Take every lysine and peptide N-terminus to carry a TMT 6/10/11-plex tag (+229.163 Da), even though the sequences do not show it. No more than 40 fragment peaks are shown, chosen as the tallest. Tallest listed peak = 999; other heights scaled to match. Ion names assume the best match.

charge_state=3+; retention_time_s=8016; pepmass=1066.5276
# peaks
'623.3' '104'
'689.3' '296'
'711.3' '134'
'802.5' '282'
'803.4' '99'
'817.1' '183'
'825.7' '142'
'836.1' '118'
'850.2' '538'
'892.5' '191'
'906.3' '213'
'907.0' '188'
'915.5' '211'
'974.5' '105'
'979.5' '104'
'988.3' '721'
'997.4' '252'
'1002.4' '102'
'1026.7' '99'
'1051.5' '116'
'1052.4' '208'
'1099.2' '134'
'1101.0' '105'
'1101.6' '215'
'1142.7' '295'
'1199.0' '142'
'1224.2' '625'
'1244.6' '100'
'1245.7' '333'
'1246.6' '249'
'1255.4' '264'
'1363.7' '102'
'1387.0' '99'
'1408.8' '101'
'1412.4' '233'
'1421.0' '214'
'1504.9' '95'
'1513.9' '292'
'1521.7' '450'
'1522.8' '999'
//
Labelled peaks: [(623.3, "y_3-NH3 or y_9^2"), (689.3, "b_4"), (711.3, "y_4"), (802.5, "b_5"), (803.4, "b_5 13C"), (825.7, "y_12^2"), (915.5, "b_6"), (974.5, "a_7"), (979.5, "y_7-H2O"), (997.4, "y_7"), (1002.4, "b_7"), (1026.7, "y_15^2"), (1101.0, "b_17^2"), (1199.0, "y_19^2"), (1245.7, "y_9"), (1246.6, "y_9 13C"), (1255.4, "y_20^2"), (1408.8, "y_10"), (1521.7, "y_11")]
Possible sequences: {"ENSEILSGSWSEQLYPEGTQATYK plus a sodium ion in place of a proton (+21.982 Da), site not determined": "possible"}

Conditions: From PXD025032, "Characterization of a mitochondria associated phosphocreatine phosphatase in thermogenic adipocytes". Taxon: Mus musculus. Digestion protease: trypsin. Spectra from Orbitrap Fusion Lumos, fragmentation method CID. Fragment masses are of low resolution, good to about 0.5 m/z.